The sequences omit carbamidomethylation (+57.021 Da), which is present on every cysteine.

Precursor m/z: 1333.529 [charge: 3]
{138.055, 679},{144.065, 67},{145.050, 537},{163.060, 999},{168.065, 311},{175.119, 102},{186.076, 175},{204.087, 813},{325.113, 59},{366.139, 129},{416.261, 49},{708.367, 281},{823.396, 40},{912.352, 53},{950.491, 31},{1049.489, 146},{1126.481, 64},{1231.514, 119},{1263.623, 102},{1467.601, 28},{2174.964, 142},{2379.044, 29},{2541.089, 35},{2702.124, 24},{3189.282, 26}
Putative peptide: no confident match

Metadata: Organism(s): Equus caballus. The sample: material: synovial fluid; health: osteochondrosis; extract: ProteoMiner low-abundance protein enrichment, on-bead tryptic digest. The proteins underwent trypsin digestion. The instrument in this experiment was Q Exactive.